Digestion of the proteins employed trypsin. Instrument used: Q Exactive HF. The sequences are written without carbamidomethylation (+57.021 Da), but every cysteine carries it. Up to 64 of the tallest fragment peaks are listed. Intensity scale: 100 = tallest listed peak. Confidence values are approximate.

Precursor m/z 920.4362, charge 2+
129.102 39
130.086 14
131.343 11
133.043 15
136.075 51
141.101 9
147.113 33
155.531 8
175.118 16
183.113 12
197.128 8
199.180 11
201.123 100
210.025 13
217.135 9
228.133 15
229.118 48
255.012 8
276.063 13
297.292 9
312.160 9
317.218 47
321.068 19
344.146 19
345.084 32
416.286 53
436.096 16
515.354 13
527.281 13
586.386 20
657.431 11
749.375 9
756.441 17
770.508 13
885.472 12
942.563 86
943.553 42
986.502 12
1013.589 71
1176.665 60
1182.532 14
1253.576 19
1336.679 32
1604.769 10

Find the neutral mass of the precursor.
1838.858 Da, which is the difference m/z − 1.00728 multiplied by 2.

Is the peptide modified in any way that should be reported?
No, none to report.

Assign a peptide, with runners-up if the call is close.
#1 DIDCCYAGDIAAVVGLK (0.99)

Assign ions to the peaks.
* 147.113 = y1
* 317.218 = y3
* 416.286 = y4
* 515.354 = y5
* 586.386 = y6
* 657.431 = y7
* 770.508 = y8
* 942.563 = y10
* 1013.589 = y11
* 1176.665 = y12
* 1336.679 = y13
* 229.118 = b2
* 344.146 = b3
* 129.102 = y1-H2O
* 130.086 = y1-NH3
* 201.123 = a2
* 276.063 = internal DC
* 321.068 = internal CC
* 436.096 = internal DCC
* 133.043 = immonium C(cam)
* 136.075 = immonium Y

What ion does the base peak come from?
The peak at m/z 201.123 belongs to a2, i.e. the first 2 residues (DI), charge 1+, minus CO.